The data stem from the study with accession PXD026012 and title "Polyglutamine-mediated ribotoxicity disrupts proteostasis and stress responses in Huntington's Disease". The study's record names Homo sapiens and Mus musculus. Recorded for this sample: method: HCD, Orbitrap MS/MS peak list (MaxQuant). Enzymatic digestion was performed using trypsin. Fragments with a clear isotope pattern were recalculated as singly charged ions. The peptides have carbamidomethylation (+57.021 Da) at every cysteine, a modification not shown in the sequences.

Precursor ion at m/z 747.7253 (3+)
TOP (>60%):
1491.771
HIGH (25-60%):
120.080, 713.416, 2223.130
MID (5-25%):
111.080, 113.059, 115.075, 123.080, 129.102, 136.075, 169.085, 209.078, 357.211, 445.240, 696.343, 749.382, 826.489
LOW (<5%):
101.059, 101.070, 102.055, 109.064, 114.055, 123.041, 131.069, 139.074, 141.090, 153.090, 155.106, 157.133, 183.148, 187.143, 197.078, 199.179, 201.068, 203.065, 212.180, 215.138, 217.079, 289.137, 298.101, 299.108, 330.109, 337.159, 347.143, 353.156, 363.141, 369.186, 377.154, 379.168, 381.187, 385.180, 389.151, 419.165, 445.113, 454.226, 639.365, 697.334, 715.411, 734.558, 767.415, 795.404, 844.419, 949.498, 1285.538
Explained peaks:
187.143	y3(2+) +LIK
713.416	y6 +PQD
357.211	y6(2+)
129.102	y1-H2O
330.109	b3-NH3
1285.538	b11-NH3
101.070	a1
454.226	internal IPQD
102.055	imm. E
120.080	imm. F
Shortlist:
* QM[Oxidation]AAFKEGFFELIPQDLIK (confidence 60%)
* none of these (confidence 40%)